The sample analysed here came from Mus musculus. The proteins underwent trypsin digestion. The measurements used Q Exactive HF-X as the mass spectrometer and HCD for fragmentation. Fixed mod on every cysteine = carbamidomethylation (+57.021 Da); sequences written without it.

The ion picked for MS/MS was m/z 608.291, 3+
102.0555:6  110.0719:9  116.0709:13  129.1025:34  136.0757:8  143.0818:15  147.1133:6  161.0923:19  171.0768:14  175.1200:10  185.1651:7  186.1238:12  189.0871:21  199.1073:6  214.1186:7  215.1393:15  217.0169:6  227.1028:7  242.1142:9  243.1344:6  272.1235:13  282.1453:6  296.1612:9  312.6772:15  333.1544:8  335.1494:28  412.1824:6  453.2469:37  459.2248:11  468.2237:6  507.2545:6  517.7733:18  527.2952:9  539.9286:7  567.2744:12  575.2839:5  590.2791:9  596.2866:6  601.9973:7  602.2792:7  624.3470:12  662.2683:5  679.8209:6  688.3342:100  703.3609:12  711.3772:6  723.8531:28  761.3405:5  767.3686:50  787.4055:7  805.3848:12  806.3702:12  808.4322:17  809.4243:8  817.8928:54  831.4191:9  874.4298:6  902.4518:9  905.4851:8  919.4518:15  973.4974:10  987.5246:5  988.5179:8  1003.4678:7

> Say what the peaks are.
102.06 imm. E; 136.08 imm. Y; 161.09 a_2; 171.08 b_2-H2O; 175.12 y_1; 189.09 b_2; 199.11 internal PE-CO; 215.14 internal EI-CO; 227.10 internal PE; 243.13 internal EI; 272.12 b_3-H2O; 453.25 y_7++; 517.77 y_8++; 575.28 y_9++; 679.82 y_11-NH3++; 688.33 y_11++; 723.85 y_12++; 767.37 y_13++; 817.89 y_14++

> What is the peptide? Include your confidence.
STTSAPEDEISNRYPR, near certain, 99%
Probably mixed in: KYQEQELPPSPPSAPR (3+), giving 527.30 y_5; 624.35 y_6; 711.38 y_7; 806.37 b_6; 808.43 y_8; 905.49 y_9; 919.45 b_7